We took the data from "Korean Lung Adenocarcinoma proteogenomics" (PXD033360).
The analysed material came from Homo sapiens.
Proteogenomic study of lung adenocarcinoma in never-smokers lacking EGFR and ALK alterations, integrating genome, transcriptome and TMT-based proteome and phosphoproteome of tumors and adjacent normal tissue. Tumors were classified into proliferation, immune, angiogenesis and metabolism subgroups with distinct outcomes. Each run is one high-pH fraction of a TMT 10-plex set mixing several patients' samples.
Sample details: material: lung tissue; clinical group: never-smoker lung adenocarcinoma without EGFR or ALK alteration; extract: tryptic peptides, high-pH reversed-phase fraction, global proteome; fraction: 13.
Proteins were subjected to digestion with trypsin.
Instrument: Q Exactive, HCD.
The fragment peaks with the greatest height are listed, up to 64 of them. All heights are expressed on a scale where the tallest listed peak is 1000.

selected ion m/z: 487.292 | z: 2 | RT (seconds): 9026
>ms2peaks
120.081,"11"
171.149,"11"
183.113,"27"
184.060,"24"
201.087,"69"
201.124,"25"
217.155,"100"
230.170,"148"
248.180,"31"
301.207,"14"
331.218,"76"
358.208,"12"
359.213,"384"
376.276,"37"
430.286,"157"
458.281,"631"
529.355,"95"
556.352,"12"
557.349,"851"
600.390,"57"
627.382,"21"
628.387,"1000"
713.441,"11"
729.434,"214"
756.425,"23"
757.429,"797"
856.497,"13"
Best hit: [TMT6plex]-EVVAEVV
Posterior probability: 99%
Modified residues: a TMT 6/10/11-plex tag on the N-terminus
Chemical formula: C41[13C]4H77N8[15N]O14
Matched intensity: 95%
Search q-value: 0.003
Taxon: Homo sapiens
Peptide ends: one end was not made by the enzyme
Peak identities: 201.087 -> AE internal, 217.155 -> y2, 230.170 -> whole tag, 331.218 -> a1, 359.213 -> b1, 430.286 -> a2, 458.281 -> b2, 529.355 -> a3, 557.349 -> b3, 600.390 -> a4, 628.387 -> b4, 729.434 -> a5, 757.429 -> b5, 856.497 -> b6